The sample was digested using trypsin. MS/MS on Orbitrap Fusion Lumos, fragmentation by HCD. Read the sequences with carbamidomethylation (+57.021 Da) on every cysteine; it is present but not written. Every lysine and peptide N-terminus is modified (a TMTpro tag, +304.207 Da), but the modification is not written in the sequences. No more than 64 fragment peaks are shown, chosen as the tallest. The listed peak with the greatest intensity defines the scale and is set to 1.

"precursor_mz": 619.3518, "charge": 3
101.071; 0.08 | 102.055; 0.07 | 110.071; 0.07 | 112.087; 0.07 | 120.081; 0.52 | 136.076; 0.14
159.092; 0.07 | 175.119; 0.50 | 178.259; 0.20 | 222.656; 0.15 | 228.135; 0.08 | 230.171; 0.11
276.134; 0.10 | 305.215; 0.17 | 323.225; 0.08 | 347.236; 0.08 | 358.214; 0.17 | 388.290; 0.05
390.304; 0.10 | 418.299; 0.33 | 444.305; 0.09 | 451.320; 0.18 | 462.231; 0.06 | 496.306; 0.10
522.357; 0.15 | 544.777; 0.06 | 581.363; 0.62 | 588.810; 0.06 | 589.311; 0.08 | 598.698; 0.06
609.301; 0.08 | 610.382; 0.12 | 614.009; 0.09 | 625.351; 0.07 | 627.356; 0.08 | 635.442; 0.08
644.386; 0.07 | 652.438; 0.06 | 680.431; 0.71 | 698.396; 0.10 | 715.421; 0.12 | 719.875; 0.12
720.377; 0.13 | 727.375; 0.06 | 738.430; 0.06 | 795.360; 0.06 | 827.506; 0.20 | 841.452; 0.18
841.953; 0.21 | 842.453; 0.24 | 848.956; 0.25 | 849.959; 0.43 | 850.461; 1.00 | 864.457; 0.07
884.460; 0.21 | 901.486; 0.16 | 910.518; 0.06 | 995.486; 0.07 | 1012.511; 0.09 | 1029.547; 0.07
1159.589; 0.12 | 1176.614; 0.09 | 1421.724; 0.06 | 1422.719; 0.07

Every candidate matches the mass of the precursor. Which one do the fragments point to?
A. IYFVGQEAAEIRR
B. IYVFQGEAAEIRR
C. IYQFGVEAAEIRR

B = IYVFQGEAAEIRR.

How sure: 0.99
Annotation: imm(Q) = 101.071, imm(E) = 102.055, imm(R-NH3) = 112.087, imm(F) = 120.081, imm(Y) = 136.076, y1+ = 175.119, y3++ = 222.656, internal FQ = 276.134, whole tag = 305.215, y6++ = 358.214, a1+ = 390.304, b1+ = 418.299, y3+ = 444.305, b2+ = 581.363, y10++ = 588.810, y10++ iso1 = 589.311, y5-NH3+ = 627.356, y5+ = 644.386, a3+ = 652.438, b3+ = 680.431, y6-NH3+ = 698.396, y6+ = 715.421, y12++ = 719.875, y12++ iso1 = 720.377, b4+ = 827.506, y8-NH3+ = 884.460, y8+ = 901.486, y9-NH3+ = 1012.511, y9+ = 1029.547, y10-NH3+ = 1159.589, y10+ = 1176.614, y12-NH3+ = 1421.724, y12-NH3+ iso1 = 1422.719